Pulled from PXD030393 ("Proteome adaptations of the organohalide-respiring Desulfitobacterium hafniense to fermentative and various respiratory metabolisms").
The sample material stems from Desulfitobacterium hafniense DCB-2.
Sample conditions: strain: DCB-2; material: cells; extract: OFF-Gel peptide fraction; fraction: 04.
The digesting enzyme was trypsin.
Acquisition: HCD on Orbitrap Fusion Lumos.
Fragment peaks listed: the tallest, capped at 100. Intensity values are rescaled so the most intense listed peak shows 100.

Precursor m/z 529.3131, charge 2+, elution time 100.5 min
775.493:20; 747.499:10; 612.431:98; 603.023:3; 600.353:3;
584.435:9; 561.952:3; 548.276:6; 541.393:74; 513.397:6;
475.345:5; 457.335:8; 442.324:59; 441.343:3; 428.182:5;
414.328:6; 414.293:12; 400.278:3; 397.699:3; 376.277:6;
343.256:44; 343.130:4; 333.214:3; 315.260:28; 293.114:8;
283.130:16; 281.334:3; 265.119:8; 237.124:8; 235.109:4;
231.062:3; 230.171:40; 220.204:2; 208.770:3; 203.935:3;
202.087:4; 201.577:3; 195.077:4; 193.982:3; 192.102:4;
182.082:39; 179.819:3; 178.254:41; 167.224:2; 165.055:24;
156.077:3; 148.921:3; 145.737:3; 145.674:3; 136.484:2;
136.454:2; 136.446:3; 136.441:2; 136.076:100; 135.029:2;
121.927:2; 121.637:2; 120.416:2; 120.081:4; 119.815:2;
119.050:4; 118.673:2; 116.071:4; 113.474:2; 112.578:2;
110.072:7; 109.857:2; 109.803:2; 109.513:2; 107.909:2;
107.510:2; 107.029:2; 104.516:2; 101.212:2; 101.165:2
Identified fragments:
- y1, 182.082
- y2, 283.130
- b1, 343.256
- b2, 442.324
- b3, 541.393
- b4, 612.431
- b5, 775.493
- y2-H2O, 265.119
- y3-H2O, 428.182
- a1, 315.260
- a2, 414.328
- a3, 513.397
- a4, 584.435
- a5, 747.499
- int. AY, 235.109
- imm Y, 136.076
- whole tag, 230.171
Candidate sequences:
1. (tmt)-IVVAYTY (confident, 98%)
PTMs: a TMT 6/10/11-plex tag on the N-terminus
Chemical formula: C49[13C]4H81N8[15N]O13
Theoretical neutral mass: 1056.6058 Da
Mass error: +5.5 ppm
Explained intensity: 69%
Backbone bonds with an ion: 6 of 6
Protein match: Formate--tetrahydrofolate ligase 1 (fhs1, Q251P8)
Position in protein: 222-228
Specificity: one end was not made by the enzyme